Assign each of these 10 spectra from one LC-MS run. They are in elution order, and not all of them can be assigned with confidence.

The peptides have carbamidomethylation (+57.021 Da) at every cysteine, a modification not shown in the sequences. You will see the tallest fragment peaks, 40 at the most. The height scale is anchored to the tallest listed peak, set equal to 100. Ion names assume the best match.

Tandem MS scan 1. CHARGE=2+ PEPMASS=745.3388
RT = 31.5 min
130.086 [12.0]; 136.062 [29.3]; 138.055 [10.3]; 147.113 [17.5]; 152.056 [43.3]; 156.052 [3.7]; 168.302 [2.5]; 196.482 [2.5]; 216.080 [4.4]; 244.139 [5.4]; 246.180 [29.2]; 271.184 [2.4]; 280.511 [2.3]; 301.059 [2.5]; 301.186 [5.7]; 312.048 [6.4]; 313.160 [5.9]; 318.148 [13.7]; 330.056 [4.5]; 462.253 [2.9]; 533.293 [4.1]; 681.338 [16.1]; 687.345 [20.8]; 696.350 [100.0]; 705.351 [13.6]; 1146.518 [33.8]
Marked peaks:
mz,ion
147.113,y1 +K
246.180,y2 +V
462.253,y4 +TD
533.293,y5 +A
244.139,b2 +RS
130.086,y1-NH3
313.160,b3-H3PO4
1146.518,b12-H3PO4
696.350,precursor-H3PO4++
Plausible peptides:
1. RSS(+79.97)MGSTAVATDVK, probability 50%
2. RSSMGS(+79.97)TAVATDVK, probability 20%
3. RSSMGST(+79.97)AVATDVK, probability 15%
The doubt is over which residue is modified.

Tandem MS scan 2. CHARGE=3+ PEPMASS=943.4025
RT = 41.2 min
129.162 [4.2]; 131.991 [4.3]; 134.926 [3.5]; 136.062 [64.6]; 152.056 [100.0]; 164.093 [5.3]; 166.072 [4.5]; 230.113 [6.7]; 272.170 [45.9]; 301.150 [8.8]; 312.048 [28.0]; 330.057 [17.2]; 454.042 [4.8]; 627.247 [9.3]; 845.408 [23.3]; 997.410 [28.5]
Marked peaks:
mz,ion
272.170,y2 +PR
627.247,y5 +SST(+79.97)
997.410,y8 +PCI
230.113,b2 +TQ
301.150,b3 +A
Plausible peptides:
1. TQAFQEQEQGQGQGQGEPCISST(+79.97)PR, probability 45%
2. TQAFQEQEQGQGQGQGEPCIS(+79.97)STPR, probability 10%
3. TQAFQEQEQGQGQGQGEPCISS(+79.97)TPR, probability 5%
The doubt is over which residue is modified.

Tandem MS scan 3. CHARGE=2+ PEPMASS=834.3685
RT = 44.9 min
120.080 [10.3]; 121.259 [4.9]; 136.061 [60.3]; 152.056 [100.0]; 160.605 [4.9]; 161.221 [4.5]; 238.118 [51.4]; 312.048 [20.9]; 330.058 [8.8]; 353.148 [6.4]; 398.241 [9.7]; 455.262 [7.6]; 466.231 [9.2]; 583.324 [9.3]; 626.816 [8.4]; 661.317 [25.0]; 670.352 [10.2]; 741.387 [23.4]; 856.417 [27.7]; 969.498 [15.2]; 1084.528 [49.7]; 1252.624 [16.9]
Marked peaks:
mz,ion
398.241,y4
455.262,y5 +G
583.324,y7 +GA
670.352,y8 +S
741.387,y9 +A
856.417,y10 +D
969.498,y11 +L
1084.528,y12 +D
1252.624,y14 +PA
626.816,y14++
661.317,y15-H3PO4++
120.080,imm F
Plausible peptides:
1. FTS(+79.97)PADLDASGAGPGPK, probability 95%

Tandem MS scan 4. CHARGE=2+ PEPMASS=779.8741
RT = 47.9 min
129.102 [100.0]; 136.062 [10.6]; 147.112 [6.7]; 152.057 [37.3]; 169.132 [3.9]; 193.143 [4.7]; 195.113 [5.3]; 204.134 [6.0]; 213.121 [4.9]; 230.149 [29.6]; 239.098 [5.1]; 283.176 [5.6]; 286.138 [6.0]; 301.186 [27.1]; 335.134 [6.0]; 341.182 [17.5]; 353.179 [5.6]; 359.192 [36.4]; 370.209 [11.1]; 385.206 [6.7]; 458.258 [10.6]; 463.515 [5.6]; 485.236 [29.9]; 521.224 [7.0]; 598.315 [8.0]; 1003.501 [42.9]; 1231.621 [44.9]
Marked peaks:
mz,ion
147.112,y1 +K
204.134,y2 +G
301.186,y3 +P
230.149,b2 +TK
359.192,b3 +E
458.258,b4 +V
129.102,y1-H2O
283.176,y3-H2O
370.209,y4-H3PO4
485.236,y5-H3PO4
598.315,y6-H3PO4
1003.501,y9-H3PO4
1231.621,y11-H3PO4
213.121,b2-NH3
341.182,b3-H2O
521.224,int. EVYE
Plausible peptides:
1. TKEVYELLDS(+79.97)PGK, probability 99%

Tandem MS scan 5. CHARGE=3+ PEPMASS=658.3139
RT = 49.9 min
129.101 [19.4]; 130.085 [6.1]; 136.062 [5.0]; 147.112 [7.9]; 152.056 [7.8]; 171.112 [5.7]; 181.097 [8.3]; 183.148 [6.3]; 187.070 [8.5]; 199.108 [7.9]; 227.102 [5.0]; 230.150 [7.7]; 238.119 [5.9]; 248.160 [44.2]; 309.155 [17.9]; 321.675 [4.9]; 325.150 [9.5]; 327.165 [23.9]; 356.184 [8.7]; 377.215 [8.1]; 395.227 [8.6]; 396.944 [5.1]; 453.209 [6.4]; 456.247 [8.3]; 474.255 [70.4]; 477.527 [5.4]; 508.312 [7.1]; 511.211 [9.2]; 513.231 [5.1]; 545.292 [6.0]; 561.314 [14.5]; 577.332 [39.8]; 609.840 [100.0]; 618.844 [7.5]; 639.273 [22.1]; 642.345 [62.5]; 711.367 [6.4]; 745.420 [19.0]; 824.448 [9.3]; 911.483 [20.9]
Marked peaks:
mz,ion
147.112,y1 +K
248.160,y2 +T
474.255,y4 +PE
545.292,y5 +A
642.345,y6 +P
321.675,y6++
187.070,b2 +AD
129.101,y1-H2O
130.085,y1-NH3
230.150,y2-H2O
456.247,y4-H2O
711.367,y7-H3PO4
356.184,y7-H3PO4++
824.448,y8-H3PO4
911.483,y9-H3PO4
561.314,y11-H3PO4++
609.840,y12-H3PO4++
511.211,b6-H2O
639.273,b7-H2O
171.112,int. PT-CO
181.097,int. PT-H2O
199.108,int. PT
227.102,int. PE
309.155,int. PTQ-H2O
327.165,int. PTQ
395.227,int. PPLS
508.312,int. PPLSL
Plausible peptides:
1. ADSGPTQPPLSLS(+79.97)PAPETK, probability 98%

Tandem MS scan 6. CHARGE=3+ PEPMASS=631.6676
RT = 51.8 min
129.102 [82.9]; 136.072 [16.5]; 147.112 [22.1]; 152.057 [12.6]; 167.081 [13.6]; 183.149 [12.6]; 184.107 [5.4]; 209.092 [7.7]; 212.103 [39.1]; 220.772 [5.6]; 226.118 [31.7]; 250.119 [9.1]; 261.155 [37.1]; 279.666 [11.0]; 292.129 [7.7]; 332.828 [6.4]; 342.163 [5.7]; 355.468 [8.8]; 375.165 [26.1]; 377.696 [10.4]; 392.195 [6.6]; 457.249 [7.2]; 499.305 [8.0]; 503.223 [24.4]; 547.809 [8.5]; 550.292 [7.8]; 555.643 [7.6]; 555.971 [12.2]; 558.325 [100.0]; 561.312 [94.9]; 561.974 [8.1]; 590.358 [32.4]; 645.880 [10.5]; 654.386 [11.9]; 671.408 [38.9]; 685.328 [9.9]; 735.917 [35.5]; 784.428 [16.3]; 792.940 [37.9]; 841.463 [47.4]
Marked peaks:
mz,ion
147.112,y1 +K
261.155,y2 +N
558.325,y5 +PSI
279.666,y5++
671.408,y6 +L
499.305,y9++ +PTK
129.102,y1-H2O
654.386,y6-NH3
590.358,y11-H3PO4++
735.917,y13-H3PO4++
792.940,y14-H3PO4++
841.463,y15-H3PO4++
183.149,a2
184.107,int. PN-CO
212.103,int. PN
292.129,int. YQ
375.165,int. PNY
503.223,int. PNYQ
Plausible peptides:
1. IPNYQLS(+79.97)PTKLPSINK, probability 98%

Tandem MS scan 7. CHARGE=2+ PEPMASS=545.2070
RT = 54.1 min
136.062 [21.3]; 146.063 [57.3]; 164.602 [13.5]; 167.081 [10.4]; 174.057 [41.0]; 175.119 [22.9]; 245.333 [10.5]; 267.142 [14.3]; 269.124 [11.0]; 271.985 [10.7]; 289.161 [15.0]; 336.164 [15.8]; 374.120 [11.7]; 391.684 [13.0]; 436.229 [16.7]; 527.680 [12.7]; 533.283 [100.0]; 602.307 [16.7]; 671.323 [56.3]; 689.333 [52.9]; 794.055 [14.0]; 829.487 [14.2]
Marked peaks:
mz,ion
175.119,y1 +R
289.161,y2 +N
436.229,y3 +F
533.283,y4 +P
267.142,y4++
174.057,b1 +(+42.01)-M
602.307,y5-H3PO4
689.333,y6-H3PO4
146.063,a1
Plausible peptides:
1. (+42.01)-MESS(+79.97)PFNR, probability 95%

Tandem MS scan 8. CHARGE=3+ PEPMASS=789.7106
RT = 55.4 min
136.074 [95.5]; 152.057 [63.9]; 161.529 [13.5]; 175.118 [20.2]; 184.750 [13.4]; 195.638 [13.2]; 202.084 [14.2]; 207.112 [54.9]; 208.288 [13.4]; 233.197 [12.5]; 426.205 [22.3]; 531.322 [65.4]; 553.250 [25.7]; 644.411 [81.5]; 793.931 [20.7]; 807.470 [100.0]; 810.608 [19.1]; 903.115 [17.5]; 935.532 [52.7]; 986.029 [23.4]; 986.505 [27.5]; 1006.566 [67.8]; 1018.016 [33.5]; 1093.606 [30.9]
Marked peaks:
mz,ion
175.118,y1 +R
531.322,y5
644.411,y6 +I
807.470,y7 +Y
935.532,y8 +Q
1006.566,y9 +A
1093.606,y10 +S
1018.016,y20-H3PO4++
553.250,b11-H3PO4++
207.112,a2
136.074,imm Y
Plausible peptides:
1. YAGALRAS(+79.97)GEM(+15.99)ASAQYITAALR, probability 90%

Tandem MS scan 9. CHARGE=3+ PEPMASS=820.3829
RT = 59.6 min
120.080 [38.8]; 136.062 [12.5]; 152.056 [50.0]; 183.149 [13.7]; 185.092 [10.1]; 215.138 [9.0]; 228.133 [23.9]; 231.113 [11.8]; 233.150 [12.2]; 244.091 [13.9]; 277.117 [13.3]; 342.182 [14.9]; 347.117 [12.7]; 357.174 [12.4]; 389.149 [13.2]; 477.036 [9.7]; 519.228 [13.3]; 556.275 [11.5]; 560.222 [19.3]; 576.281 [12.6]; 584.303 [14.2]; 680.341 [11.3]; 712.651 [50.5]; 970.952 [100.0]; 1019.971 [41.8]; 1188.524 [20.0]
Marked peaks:
mz,ion
233.150,y2 +LT
228.133,b2 +LN
357.174,b3 +E
556.275,b5 +AQ
215.138,y2-H2O
1188.524,b11-H2O
Plausible peptides:
1. LNEAQPS(+79.97)TIATSM(+15.99)RDSLIDSLT, probability 15%
2. LNEAQPSTIATSM(+15.99)RDS(+79.97)LIDSLT, probability 15%
3. LNEAQPSTIATS(+79.97)M(+15.99)RDSLIDSLT, probability 10%
4. LNEAQPSTIAT(+79.97)SM(+15.99)RDSLIDSLT, probability 10%
The doubt is over which residue is modified.

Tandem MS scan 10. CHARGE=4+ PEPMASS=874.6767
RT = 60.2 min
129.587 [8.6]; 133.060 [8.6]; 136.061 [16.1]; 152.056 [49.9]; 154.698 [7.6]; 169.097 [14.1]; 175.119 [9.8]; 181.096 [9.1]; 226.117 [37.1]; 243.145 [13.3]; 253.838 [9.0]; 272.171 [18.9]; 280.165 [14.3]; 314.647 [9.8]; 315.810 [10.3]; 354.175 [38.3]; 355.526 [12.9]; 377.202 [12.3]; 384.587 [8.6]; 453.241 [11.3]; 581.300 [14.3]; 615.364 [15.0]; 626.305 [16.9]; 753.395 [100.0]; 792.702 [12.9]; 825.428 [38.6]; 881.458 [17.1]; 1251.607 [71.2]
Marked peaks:
mz,ion
175.119,y1 +R
272.171,y2 +P
753.395,y6
377.202,y6++
881.458,y7 +Q
1251.607,y11
626.305,y11++
169.097,int. PA
226.117,int. PQ
354.175,int. PQQ
453.241,int. PQQV
581.300,int. PQQVQ
Plausible peptides:
1. (-17.03)-QT(+79.97)PTPPTTQLPQQVQPSLPAAPSADQPQQQPR, probability 25%
2. (-17.03)-QTPT(+79.97)PPTTQLPQQVQPSLPAAPSADQPQQQPR, probability 20%
3. (-17.03)-QTPTPPTTQLPQQVQPS(+79.97)LPAAPSADQPQQQPR, probability 5%
The doubt is over which residue is modified.

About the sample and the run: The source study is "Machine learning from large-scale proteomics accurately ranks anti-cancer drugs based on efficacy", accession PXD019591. The origin of the sample is Homo sapiens. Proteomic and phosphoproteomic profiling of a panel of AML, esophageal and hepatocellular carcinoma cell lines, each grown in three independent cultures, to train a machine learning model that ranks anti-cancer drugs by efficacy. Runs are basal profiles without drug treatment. The sample: material: cancer cell line. The enzyme used for digestion was trypsin. Instrument | Q Exactive Plus.